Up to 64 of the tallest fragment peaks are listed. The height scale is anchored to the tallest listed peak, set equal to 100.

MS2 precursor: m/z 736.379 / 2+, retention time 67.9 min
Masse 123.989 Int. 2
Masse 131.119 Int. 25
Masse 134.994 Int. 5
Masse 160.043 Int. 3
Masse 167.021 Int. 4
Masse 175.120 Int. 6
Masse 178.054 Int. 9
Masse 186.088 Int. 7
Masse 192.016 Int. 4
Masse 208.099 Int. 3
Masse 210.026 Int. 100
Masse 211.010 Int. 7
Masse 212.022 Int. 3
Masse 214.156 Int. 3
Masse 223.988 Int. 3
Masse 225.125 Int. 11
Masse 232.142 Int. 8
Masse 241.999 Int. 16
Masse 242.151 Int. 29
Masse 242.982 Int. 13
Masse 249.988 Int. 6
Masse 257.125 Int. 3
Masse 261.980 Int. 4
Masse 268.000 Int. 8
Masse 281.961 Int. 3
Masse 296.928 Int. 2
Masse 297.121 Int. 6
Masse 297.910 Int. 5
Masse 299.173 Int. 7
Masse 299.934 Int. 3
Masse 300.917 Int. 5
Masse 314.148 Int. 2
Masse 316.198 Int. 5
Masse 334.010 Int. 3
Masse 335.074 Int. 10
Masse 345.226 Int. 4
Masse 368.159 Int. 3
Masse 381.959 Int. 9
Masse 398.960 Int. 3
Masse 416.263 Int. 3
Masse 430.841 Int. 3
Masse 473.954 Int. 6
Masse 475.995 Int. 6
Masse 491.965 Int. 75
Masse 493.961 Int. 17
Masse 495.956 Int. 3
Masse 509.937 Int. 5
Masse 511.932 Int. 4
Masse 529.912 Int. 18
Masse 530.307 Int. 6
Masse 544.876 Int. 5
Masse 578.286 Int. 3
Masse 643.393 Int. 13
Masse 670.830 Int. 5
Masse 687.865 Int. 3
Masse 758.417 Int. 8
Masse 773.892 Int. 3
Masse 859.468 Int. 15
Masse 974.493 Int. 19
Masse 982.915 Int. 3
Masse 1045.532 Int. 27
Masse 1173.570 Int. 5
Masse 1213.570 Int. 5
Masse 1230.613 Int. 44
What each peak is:
* 175.120 = y1
* 214.156 = a2
* 225.125 = b2-NH3
* 232.142 = y2
* 242.151 = b2
* 257.125 = GQA internal
* 299.173 = b3
* 314.148 = QGQ internal
* 345.226 = y3
* 416.263 = y4
* 530.307 = y5
* 643.393 = y6
* 670.830 = y13-H2O²⁺
* 758.417 = y7
* 859.468 = y8
* 974.493 = y9
* 1045.532 = y10
* 1230.613 = y12
Candidate peptides:
1. LQGQADTDLNALGR [low]
2. LQGQADTDINALGR [low]
The I/L forms fit the peaks equally well.

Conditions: Peptides were produced with trypsin as the protease. The peptides were measured on Q Exactive.